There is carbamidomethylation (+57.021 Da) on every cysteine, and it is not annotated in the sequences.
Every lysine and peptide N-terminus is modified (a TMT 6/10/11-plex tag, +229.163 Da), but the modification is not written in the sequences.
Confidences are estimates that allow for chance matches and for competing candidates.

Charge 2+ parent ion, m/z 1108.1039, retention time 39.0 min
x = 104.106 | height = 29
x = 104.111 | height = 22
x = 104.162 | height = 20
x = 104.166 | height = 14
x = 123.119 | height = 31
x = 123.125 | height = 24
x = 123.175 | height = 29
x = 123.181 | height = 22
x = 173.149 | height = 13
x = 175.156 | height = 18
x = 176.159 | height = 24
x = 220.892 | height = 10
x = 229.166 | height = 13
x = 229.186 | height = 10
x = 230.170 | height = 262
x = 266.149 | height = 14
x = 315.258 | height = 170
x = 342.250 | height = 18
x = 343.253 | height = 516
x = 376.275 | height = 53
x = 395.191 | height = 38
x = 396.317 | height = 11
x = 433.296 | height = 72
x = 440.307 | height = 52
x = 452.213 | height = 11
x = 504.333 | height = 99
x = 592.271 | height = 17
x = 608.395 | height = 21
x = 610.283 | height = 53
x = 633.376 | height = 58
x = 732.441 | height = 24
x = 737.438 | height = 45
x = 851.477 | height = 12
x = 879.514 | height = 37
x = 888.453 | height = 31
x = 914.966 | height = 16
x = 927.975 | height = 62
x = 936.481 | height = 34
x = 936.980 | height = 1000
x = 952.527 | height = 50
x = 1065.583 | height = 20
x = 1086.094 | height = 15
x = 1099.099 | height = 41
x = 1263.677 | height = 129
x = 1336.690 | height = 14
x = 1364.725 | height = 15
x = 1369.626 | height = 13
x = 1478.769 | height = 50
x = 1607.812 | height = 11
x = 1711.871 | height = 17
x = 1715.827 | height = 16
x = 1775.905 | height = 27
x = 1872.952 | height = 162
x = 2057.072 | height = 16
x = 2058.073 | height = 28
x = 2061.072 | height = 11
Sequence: LPPAEGGTPTGEFVEAGK
Reliability: confident, 99%
Other candidates: none in contention
Chemical formula: C94[13C]8H161N21[15N]2O31; Error: -0.2 ppm; Intensity explained: 85%; Cleavages seen: 13 of 17; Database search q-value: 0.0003
Peak annotations: 376.275: y1 | 433.296: y2 | 504.333: y3 | 633.376: y4 | 732.441: y5 | 879.514: y6 | 1065.583: y8 | 1263.677: y10 | 1364.725: y11 | 1478.769: y13 | 1607.812: y14 | 1775.905: y16 | 888.453: y16(2+) | 1872.952: y17 | 936.980: y17(2+) | 343.253: b1 | 440.307: b2 | 608.395: b4 | 737.438: b5 | 851.477: b7 | 952.527: b8 | 1336.690: b12 | 1711.871: b15 | 927.975: y17-H2O(2+) | 315.258: a1 | 1099.099: parent-H2O(2+) | 266.149: int. PPA | 395.191: int. PPAE | 452.213: int. PPAEG | 230.170: tag ion

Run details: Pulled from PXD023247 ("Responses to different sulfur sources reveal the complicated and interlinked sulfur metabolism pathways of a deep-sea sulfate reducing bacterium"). The sample comes from Oceanidesulfovibrio marinus. Sample details: run type: fraction series; strain: CS1; material: cells. Digested with trypsin. Measured on Q Exactive Plus (HCD).